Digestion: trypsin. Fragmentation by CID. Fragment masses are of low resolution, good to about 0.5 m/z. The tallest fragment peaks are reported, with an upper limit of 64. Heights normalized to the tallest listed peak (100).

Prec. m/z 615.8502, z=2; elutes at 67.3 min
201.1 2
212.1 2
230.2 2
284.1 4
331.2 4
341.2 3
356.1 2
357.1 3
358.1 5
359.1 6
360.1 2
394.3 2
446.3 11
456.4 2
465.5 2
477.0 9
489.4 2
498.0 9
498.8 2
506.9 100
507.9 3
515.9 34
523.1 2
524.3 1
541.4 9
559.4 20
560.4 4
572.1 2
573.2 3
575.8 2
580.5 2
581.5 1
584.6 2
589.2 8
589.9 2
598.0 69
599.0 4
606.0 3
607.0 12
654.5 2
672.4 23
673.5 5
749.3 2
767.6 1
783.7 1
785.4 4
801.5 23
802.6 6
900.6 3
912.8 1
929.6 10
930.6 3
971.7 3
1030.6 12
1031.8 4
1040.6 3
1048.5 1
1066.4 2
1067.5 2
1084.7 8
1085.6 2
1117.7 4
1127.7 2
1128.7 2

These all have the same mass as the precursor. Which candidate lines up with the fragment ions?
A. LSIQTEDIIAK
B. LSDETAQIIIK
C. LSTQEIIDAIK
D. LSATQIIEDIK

C - LSTQEIIDAIK. The matched b and y ions number 9 for A, 7 for B, 15 for C and 7 for D.

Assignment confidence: 0.99
Labelled peaks:
b3-H2O: 284.1
y3: 331.2
y4: 446.3
y9-H2O++: 506.9
y9++: 515.9
y5-H2O or b5-H2O: 541.4
y5 or b5: 559.4
p-H2O++: 607.0
y6 or b6: 672.4
b7: 785.4
y7: 801.5
y7 isotope: 802.6
b8: 900.6
y8: 929.6
y8 isotope: 930.6
b9: 971.7
y9: 1030.6
y9 isotope: 1031.8
b10: 1084.7
b10 isotope: 1085.6
y10: 1117.7